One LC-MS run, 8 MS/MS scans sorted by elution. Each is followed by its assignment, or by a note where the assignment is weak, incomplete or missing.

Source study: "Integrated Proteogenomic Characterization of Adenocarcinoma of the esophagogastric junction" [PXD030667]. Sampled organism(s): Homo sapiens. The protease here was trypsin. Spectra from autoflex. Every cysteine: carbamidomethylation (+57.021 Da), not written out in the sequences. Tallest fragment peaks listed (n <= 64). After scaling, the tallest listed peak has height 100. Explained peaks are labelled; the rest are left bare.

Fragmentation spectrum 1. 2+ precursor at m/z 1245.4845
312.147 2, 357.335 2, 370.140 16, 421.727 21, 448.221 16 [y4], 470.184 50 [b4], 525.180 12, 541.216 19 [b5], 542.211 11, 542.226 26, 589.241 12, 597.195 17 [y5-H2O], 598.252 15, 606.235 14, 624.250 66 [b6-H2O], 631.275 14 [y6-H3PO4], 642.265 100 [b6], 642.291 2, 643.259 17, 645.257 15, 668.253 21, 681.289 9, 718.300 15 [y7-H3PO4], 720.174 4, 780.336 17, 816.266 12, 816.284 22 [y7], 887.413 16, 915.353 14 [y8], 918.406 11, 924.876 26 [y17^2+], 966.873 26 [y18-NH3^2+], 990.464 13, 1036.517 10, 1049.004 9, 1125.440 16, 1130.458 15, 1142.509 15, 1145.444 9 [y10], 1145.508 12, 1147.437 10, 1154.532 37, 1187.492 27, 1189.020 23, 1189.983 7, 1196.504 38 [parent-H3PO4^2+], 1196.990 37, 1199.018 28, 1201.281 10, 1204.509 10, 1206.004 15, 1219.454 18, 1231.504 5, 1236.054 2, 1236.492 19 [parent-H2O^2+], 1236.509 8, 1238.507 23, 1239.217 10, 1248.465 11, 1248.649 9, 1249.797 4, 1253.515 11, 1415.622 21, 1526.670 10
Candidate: THCAATPSSSEDTETVSNS[Phospho]SEGR (confidence 0.65); THCAATPSSSEDTETVSNSS[Phospho]EGR (confidence 0.20); something unlisted (confidence 0.15)
The fragments leave the site open.
Protein: Autophagy-related protein 13 (ATG13, O75143)

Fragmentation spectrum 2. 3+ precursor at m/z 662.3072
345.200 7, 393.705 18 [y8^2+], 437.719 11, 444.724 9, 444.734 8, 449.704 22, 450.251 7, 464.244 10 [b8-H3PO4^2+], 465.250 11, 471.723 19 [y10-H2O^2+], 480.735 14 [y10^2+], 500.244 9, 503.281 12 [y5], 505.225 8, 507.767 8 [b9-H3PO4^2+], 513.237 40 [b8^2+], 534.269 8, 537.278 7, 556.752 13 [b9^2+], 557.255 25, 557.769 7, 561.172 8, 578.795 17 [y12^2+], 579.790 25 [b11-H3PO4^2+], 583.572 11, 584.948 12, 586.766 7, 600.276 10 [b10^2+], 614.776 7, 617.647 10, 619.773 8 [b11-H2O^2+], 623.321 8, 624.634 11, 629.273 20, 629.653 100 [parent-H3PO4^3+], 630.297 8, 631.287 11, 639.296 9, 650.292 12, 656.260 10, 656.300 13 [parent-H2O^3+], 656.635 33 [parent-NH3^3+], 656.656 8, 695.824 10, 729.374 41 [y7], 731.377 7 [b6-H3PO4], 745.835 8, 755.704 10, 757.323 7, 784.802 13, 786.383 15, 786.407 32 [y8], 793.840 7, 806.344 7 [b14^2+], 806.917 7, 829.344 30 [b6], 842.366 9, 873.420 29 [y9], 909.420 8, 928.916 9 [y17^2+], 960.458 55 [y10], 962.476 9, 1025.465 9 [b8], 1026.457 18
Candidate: KFS[Phospho]KEEPVSSGPEEAVGK (confidence 0.90)
PTMs: phosphorylation on S3 | Monoisotopic mass: 1983.9191 Da | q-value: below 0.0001 | Protein: Nucleolar protein 56 (NOP56, O00567)

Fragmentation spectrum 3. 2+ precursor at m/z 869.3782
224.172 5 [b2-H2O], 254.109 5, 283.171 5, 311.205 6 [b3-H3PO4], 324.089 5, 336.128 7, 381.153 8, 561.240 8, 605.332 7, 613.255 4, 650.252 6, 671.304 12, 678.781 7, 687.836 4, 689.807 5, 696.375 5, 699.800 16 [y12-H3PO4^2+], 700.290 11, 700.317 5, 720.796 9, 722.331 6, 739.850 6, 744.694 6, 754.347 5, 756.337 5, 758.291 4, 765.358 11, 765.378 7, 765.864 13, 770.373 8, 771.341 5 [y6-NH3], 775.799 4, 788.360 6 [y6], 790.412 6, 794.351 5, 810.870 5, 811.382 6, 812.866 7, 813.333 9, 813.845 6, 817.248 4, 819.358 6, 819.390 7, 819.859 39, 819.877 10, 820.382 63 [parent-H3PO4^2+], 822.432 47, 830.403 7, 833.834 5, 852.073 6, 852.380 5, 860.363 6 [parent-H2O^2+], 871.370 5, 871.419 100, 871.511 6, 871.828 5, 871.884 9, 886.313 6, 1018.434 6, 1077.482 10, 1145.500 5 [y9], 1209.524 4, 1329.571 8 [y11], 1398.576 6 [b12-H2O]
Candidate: LKS[Phospho]PSQDNTDSYFR (confidence 0.90)
PTMs: phosphorylation on S3 | Monoisotopic mass: 1736.7407 Da | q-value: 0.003 | Protein: Ras GTPase-activating protein nGAP (RASAL2, Q9UJF2)

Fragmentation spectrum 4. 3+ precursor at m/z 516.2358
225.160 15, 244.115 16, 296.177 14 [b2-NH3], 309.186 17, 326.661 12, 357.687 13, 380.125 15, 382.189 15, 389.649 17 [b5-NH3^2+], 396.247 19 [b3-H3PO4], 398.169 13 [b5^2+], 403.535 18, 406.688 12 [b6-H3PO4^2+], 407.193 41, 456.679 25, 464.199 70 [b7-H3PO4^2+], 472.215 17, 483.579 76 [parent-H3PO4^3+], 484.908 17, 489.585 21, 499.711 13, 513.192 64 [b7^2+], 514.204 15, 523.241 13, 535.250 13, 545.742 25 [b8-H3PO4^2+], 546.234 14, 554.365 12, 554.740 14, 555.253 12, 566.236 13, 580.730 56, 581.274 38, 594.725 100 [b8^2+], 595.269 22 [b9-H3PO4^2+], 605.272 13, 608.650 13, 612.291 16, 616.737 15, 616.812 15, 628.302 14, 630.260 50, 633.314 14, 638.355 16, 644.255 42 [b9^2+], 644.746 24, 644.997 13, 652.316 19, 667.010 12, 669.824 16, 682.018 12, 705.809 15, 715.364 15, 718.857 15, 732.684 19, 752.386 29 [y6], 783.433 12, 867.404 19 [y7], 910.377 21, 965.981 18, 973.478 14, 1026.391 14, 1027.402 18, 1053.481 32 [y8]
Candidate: RRT[Phospho]WDDDYVLK (confidence 0.99)
PTMs: phosphorylation on T3 | Monoisotopic mass: 1545.6977 Da | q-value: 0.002 | Protein: E3 ubiquitin-protein ligase HECTD1 (HECTD1, Q9ULT8)

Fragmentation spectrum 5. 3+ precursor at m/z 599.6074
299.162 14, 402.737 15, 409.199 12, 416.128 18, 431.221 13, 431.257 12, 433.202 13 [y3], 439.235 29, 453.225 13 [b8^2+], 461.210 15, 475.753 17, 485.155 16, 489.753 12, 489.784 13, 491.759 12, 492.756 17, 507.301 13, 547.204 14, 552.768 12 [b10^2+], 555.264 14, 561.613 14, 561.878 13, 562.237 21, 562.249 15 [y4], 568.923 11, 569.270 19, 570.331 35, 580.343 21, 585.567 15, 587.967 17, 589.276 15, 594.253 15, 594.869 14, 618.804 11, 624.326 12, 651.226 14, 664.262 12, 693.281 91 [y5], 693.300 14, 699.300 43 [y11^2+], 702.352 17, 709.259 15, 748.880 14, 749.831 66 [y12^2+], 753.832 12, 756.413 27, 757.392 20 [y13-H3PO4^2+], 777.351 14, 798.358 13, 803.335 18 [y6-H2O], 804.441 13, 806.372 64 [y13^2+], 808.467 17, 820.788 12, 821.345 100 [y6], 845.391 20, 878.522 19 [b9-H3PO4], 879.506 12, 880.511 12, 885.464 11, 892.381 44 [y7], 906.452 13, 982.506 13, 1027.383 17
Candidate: GQLTKS[Phospho]PLAQMEEER (confidence 0.98)
PTMs: phosphorylation on S6 | Monoisotopic mass: 1795.8176 Da | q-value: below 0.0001 | Protein: Septin-7 (SEPTIN7, Q16181)

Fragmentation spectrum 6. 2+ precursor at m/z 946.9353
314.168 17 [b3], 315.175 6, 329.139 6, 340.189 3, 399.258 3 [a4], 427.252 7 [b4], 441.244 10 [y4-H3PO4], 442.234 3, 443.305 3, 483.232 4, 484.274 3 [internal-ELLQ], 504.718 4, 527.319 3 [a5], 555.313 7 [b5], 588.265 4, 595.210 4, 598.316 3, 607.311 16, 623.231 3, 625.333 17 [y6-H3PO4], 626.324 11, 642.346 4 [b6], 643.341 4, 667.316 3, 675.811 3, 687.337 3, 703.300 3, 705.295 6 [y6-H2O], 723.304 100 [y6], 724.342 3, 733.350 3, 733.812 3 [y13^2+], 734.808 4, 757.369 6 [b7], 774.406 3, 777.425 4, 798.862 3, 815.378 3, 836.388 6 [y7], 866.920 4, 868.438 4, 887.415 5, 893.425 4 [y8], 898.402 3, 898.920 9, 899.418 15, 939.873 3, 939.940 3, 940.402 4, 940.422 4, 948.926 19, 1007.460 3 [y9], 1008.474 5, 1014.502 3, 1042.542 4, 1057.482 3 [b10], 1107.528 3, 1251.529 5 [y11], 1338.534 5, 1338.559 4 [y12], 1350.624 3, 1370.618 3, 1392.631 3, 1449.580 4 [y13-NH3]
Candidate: AELLQSDENGIPSS[Phospho]PQK (confidence 0.95)
PTMs: phosphorylation on S14 | Monoisotopic mass: 1891.8565 Da | Protein: Equilibrative nucleoside transporter 2 (SLC29A2, Q14542)

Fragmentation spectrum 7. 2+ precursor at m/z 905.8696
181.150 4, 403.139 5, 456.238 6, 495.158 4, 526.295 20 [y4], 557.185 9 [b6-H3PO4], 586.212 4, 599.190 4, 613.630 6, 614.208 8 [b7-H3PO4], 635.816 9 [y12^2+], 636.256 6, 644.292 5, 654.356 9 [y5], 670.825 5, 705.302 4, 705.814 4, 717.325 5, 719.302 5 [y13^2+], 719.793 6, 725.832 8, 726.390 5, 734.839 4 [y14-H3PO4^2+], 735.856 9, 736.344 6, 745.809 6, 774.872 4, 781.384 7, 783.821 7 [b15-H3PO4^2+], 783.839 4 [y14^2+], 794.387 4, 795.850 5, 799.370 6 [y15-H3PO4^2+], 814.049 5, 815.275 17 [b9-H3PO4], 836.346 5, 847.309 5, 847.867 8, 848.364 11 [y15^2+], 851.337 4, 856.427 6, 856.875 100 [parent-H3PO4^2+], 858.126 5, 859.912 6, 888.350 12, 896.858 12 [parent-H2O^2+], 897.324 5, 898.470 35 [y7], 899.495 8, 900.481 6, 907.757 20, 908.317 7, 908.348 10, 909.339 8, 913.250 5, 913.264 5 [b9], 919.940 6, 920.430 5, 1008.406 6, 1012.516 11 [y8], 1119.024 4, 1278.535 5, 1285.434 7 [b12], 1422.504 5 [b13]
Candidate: DEES[Phospho]GGGSNPFQHLEK (confidence 0.85); DEESGGGS[Phospho]NPFQHLEK (confidence 0.10)
The fragments leave the site open.
PTMs: phosphorylation on S4 | Monoisotopic mass: 1809.7207 Da | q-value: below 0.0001 | Protein: Coatomer subunit gamma-1 (COPG1, Q9Y678)

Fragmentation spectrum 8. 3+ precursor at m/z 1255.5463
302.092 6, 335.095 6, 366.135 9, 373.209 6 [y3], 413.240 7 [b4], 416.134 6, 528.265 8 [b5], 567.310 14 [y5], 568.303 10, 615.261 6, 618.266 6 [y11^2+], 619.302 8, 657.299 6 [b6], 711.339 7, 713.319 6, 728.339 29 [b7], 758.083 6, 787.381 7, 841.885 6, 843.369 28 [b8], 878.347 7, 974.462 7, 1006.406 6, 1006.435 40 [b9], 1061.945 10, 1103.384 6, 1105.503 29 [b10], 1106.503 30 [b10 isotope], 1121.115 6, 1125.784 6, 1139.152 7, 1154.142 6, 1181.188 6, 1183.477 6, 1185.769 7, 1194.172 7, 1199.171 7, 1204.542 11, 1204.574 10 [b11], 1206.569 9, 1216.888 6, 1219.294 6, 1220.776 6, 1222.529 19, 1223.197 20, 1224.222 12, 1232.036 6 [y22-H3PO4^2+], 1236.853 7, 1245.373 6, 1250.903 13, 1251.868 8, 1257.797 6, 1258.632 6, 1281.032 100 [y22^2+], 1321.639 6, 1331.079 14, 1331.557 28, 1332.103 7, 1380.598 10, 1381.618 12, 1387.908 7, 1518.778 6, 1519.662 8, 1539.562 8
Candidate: GLLEDEADYVVPVEDNDENYIHPTESSS[Phospho]PPPEK (confidence 0.45); GLLEDEADYVVPVEDNDENYIHPTESS[Phospho]SPPPEK (confidence 0.15); GLLEDEADYVVPVEDNDENYIHPTES[Phospho]SSPPPEK (confidence 0.15); GLLEDEADYVVPVEDNDENY[Phospho]IHPTESSSPPPEK (confidence 0.05); something unlisted (confidence 0.20)
The fragments leave the site open.
Protein: B-cell linker protein (BLNK, Q8WV28)